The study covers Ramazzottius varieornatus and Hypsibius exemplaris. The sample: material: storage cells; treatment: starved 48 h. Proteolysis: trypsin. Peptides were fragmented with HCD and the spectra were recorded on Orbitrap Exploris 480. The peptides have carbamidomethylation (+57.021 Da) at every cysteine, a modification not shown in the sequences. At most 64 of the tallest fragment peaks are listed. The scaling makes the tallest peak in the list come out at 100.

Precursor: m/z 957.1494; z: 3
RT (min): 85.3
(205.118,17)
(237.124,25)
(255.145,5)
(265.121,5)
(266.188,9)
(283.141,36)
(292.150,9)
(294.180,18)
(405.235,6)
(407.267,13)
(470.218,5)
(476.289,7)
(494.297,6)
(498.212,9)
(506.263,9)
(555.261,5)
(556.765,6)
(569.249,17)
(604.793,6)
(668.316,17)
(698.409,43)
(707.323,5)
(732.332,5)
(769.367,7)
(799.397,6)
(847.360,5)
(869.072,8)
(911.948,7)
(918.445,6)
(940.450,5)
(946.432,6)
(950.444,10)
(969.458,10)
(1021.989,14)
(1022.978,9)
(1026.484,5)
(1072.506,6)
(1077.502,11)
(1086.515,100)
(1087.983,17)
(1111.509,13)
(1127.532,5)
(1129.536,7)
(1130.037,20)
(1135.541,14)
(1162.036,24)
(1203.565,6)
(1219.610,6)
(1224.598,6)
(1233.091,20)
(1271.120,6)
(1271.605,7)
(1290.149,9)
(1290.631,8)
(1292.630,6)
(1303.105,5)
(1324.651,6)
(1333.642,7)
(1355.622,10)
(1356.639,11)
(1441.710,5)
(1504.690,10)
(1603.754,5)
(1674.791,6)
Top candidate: GAMTHAVTAEGTVVDRPEGYEPPVLSSV (highly likely)
Elemental formula: C124H197N33O43S | Precursor mass error: +10.4 ppm | Share of listed intensity explained: 50% | Cleavages seen: 14 of 27 | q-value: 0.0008 | From protein: Small ribosomal subunit protein eS1 (RvY_18328-1, A0A1D1WB24) | Protein positions: 238-265 | Species: Ramazzottius varieornatus | Order taken from the database: G1-H5, A9-E10, V13-E18, P22-V24, S27-V28
Fragment assignments:
m/z 205.118: y2
m/z 292.150: y3
m/z 294.180: int PPV
m/z 405.235: y4
m/z 407.267: int PPVL
m/z 470.218: a5
m/z 494.297: int PPVLS
m/z 498.212: b5
m/z 555.261: b12-18^2
m/z 569.249: b6
m/z 604.793: b13-18^2
m/z 668.316: b7
m/z 698.409: y7
m/z 769.367: b8
m/z 911.948: b18^2
m/z 940.450: b19^2
m/z 969.458: b10
m/z 1021.989: b20^2
m/z 1026.484: b11
m/z 1077.502: b21-18^2
m/z 1086.515: b21^2
m/z 1127.532: b12
m/z 1224.598: b24-17^2
m/z 1233.091: b24^2
m/z 1324.651: b26-17^2